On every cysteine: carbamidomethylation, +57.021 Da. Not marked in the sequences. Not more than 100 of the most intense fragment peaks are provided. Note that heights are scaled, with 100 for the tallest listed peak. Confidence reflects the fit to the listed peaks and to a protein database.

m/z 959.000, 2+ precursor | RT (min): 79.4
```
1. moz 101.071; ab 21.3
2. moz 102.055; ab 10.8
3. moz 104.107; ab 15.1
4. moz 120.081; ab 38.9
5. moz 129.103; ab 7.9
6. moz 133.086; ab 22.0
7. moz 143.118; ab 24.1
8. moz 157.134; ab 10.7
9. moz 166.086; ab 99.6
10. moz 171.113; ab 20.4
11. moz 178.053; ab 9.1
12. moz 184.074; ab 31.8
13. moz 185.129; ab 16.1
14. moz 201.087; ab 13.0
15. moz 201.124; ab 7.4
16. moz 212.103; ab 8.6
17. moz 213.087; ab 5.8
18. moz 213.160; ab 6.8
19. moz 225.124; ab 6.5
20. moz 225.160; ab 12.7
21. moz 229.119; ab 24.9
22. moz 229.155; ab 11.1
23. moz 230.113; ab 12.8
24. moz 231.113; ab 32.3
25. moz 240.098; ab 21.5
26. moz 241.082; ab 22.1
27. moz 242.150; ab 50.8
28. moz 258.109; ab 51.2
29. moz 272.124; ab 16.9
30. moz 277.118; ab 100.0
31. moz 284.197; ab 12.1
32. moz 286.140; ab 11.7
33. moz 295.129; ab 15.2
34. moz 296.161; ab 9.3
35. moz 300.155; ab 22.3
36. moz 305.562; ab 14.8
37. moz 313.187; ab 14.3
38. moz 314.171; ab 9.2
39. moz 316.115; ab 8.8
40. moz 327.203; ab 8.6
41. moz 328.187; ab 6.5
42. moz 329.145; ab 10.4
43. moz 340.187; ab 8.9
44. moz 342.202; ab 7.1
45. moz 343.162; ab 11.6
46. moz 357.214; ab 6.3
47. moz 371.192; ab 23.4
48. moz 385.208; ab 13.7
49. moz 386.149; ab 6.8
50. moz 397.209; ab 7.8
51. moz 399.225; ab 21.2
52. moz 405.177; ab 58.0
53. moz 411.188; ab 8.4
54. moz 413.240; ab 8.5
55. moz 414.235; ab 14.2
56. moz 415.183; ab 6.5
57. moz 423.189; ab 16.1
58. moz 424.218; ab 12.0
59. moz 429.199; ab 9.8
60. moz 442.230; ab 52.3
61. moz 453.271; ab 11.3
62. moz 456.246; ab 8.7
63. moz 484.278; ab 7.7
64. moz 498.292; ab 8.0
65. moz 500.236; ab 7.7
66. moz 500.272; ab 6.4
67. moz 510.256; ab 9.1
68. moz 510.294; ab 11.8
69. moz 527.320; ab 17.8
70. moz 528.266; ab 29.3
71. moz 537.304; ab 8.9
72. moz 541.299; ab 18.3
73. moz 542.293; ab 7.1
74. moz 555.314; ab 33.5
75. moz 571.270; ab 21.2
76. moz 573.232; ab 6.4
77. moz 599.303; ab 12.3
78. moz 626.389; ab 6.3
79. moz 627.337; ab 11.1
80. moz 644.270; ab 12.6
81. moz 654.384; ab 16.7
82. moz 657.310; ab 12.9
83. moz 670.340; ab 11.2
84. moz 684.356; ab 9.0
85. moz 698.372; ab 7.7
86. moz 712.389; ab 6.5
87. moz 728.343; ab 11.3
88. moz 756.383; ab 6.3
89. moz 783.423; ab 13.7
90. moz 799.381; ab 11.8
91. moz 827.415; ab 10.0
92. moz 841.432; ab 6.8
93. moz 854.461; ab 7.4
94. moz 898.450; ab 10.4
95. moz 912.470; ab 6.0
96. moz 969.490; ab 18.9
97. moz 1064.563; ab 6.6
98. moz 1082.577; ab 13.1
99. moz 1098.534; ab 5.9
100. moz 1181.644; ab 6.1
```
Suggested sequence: GLIDGVVEADLVEALQEF
Probability correct: 99%
Calculated mass: 1915.9779 Da; Explained intensity: 50%; Bond coverage: 14 of 17; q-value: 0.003; Protein: Heterogeneous nuclear ribonucleoprotein L (Hnrnpl, Q8R081); Residues: 105-122; Organism: Mus musculus; Precursor neutral mass: 1915.985 Da; Order not fixed by the main ion series: G1-L2, E13-L15
Assigned peaks:
166.086 → y1 +F
295.129 → y2 +E
423.189 → y3 +Q
171.113 → b2 +GL
284.197 → b3 +I
399.225 → b4 +D
456.246 → b5 +G
555.314 → b6 +V
654.384 → b7 +V
783.423 → b8 +E
854.461 → b9 +A
969.490 → b10 +D
1082.577 → b11 +L
1181.644 → b12 +V
277.118 → y2-H2O
405.177 → y3-H2O
537.304 → b6-H2O
1064.563 → b11-H2O
143.118 → a2
527.320 → a6
626.389 → a7
272.124 → internal DGV
286.140 → internal IDG
296.161 → internal EAL-H2O
300.155 → internal VEA
313.187 → internal ALQ
314.171 → internal EAL
316.115 → internal EAD
328.187 → internal VVE
342.202 → internal LID
371.192 → internal LQE
385.208 → internal IDGV
413.240 → internal LVEA
415.183 → internal VEAD
429.199 → internal EADL
442.230 → internal EALQ
101.071 → immonium Q
102.055 → immonium E
120.081 → immonium F

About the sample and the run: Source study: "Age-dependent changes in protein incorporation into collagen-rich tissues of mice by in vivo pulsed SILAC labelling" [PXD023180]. The origin of the sample is Mus musculus. Digestion protease: trypsin. Fragmentation | HCD.